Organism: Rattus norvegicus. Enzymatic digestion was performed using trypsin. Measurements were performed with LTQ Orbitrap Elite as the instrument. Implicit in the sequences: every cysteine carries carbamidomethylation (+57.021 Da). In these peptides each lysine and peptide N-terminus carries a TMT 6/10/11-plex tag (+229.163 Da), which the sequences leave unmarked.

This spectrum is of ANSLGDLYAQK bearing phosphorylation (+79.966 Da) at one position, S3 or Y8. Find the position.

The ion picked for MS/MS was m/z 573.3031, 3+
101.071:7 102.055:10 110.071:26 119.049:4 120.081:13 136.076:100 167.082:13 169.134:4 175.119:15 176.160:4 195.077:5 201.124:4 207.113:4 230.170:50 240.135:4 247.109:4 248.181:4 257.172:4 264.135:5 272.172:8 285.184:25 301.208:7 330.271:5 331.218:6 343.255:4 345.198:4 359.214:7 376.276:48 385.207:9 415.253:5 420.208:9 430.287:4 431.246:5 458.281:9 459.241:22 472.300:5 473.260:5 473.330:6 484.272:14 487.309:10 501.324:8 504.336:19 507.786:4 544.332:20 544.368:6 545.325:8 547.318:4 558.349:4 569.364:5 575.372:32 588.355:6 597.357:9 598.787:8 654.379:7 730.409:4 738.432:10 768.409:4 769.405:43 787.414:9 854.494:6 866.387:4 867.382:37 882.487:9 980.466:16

The location is S3: ANS(+79.97)LGDLYAQK. A fit to y4 at 738.432, b6 at 867.382 and b7 at 980.466 is obtained with S3 and not with Y8.

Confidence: high
Matched peaks:
m/z 376.276: y1
m/z 504.336: y2
m/z 575.372: y3
m/z 738.432: y4
m/z 301.208: b1
m/z 415.253: b2
m/z 867.382: b6
m/z 980.466: b7
m/z 487.309: y2-17
m/z 558.349: y3-17
m/z 484.272: b3-98
m/z 597.357: b4-98
m/z 654.379: b5-98
m/z 769.405: b6-98
m/z 882.487: b7-98
m/z 101.071: Q immonium
m/z 136.076: Y immonium
m/z 230.170: cleaved tag